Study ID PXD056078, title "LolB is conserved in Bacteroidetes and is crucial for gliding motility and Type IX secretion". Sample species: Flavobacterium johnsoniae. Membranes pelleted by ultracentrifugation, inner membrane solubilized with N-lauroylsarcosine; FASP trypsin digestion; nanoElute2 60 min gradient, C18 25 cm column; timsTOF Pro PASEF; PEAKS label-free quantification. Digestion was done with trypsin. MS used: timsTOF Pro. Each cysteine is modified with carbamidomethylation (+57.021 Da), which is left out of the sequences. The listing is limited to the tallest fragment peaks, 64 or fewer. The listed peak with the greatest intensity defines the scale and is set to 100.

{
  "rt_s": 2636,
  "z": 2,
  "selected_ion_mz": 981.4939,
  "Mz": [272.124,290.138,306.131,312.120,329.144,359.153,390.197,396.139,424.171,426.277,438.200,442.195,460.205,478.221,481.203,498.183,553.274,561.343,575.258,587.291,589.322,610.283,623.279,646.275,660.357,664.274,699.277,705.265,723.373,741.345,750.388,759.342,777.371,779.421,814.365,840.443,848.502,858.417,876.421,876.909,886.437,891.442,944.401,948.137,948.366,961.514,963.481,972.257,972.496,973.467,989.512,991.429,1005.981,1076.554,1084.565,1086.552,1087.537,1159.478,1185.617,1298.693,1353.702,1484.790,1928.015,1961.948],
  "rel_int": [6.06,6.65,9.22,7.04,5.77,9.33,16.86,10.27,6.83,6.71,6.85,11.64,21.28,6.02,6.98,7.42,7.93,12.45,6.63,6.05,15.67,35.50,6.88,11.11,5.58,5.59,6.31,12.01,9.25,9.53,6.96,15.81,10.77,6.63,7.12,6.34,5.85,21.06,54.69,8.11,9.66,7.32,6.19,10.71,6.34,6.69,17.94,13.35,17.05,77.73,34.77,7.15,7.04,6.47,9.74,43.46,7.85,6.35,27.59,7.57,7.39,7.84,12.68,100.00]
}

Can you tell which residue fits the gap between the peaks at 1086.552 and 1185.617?
The gap amounts to 99.065; the matching residue is valine (V) at residue mass 99.068.

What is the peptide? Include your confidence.
STTSTGEIVISYLGYENK - 0.99

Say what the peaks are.
272.12 [b3-H2O+], 290.14 [b3+], 359.15 [b4-H2O+], 390.20 [y3+], 460.21 [b5-H2O+], 478.22 [b5+], 610.28 [y5+], 646.28 [b7-H2O+], 664.27 [b7+], 723.37 [y6+], 759.34 [b8-H2O+], 777.37 [b8+], 858.42 [b9-H2O+], 876.42 [b9+], 886.44 [y7+], 972.50 [precursor-H2O++], 973.47 [y8+], 989.51 [b10+], 1076.55 [b11+], 1086.55 [y9+], 1185.62 [y10+], 1298.69 [y11+], 1484.79 [y13+]